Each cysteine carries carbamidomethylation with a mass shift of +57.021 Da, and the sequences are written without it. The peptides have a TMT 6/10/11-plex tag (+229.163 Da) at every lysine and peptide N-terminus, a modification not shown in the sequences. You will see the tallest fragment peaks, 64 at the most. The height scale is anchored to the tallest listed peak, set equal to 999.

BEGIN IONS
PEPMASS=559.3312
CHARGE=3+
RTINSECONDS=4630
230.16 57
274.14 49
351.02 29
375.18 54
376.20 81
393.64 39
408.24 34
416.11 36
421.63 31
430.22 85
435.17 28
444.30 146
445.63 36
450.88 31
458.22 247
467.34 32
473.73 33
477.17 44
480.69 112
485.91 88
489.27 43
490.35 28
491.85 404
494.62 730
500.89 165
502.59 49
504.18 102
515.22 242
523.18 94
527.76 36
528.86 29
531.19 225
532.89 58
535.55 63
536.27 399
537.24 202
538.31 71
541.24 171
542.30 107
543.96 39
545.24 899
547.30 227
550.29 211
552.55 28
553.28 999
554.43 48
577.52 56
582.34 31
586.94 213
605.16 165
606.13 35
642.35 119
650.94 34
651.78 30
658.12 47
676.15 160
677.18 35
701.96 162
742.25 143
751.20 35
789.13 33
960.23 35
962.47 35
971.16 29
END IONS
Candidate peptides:
1. VSVSALTLATETVR, 0.99
PTMs: only the fixed ones; Intensity explained: 44%; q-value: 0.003; Neutral mass: 1674.972 Da; Order taken from the database: V1-S2, S4-L6, V13-R14
Identified fragments: 274.14 -> y2; 375.18 -> y3; 504.18 -> y4; 605.16 -> y5; 676.15 -> y6; 445.63 -> y8^2+; 416.11 -> b2; 515.22 -> b3; 444.30 -> b7^2+; 500.89 -> b8^2+; 536.27 -> b9^2+; 586.94 -> b10^2+; 701.96 -> b12^2+; 491.85 -> b8-H2O^2+; 642.35 -> b11-H2O^2+; 742.25 -> b13-H2O^2+; 553.28 -> p-H2O^3+; 606.13 -> y5 13C; 677.18 -> y6 13C

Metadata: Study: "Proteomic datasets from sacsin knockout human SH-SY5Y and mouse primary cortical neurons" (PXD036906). Sample: Mus musculus. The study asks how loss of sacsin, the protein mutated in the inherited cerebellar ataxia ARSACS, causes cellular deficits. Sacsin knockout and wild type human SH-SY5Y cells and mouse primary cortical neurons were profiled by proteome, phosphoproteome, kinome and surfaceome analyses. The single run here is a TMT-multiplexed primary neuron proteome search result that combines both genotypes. Protease used: trypsin. Fragmentation mode: CID. Fragment m/z values are accurate only to about 0.5.